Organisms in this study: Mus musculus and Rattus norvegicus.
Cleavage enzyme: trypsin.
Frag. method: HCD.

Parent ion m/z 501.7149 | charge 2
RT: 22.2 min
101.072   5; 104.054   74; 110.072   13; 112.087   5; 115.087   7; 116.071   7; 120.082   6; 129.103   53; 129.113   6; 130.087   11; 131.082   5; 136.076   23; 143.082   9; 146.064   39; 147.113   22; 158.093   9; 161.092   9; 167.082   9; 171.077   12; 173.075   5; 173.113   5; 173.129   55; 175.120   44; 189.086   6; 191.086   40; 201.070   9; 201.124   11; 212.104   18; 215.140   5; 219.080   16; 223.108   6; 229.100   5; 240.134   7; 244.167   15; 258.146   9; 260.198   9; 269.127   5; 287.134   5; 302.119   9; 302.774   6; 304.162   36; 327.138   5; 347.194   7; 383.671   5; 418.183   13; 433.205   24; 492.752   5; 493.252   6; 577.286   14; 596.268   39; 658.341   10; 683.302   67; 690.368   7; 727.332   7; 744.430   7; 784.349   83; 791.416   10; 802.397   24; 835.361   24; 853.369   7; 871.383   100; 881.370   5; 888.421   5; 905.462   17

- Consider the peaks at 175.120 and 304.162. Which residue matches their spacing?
  Gap of 129.042 observed, consistent with residue mass 129.043 for glutamate (E).

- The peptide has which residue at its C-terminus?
  Arginine (R).

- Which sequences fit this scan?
  MSTSYEER [0.99]

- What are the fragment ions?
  {"Imm-M": 104.054, "Imm-R-NH3": 112.087, "Imm-R": 129.113, "Imm-Y": 136.076, "y1-NH3": 158.093, "ST-CO internal": 161.092, "ST-H2O internal": 171.077, "y1": 175.120, "ST internal": 189.086, "a2": 191.086, "b2-H2O": 201.070, "b2": 219.080, "y2-NH3": 287.134, "b3-H2O": 302.119, "y2": 304.162, "y6-H2O²⁺": 383.671, "y3": 433.205, "y4": 596.268, "y5": 683.302, "y6": 784.349, "y7-H2O": 853.369, "y7": 871.383}

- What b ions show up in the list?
  b2.

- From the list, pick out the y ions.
  y1, y2, y3, y4, y5, y6 and y7.

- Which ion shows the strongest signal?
  The peak at m/z 871.383 comes from y7, that is, the last 7 residues (STSYEER), charge 1+.

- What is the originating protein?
  WD repeat-containing protein 7 (Wdr7, Q9ERH3, Rattus norvegicus), residues 1111 to 1118.